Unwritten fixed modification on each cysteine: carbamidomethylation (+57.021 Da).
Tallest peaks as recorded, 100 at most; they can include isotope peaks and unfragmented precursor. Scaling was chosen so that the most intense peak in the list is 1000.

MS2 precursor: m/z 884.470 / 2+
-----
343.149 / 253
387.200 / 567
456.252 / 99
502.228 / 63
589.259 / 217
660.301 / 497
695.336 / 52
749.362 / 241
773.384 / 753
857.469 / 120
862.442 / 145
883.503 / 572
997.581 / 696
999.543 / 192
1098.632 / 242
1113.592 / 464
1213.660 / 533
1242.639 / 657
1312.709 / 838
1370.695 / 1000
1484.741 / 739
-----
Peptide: VALNGAENLILASDPDR
Match probability: 0.99
Alternative assignments: n/a
Elemental formula: C75H126N22O27
Calculated mass: 1766.9163 Da
Explained intensity: 58%
Backbone bonds with an ion: 10 of 16
Neutral mass: 1766.925 Da
Annotated peaks:
- 387.200: y3
- 502.228: y4
- 589.259: y5
- 660.301: y6
- 773.384: y7
- 999.543: y9
- 1113.592: y10
- 1242.639: y11
- 1370.695: y13
- 1484.741: y14

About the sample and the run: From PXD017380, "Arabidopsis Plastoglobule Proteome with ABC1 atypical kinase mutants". The material is from Arabidopsis thaliana. Proteolysis was carried out with trypsin. The measurements were made on Q Exactive.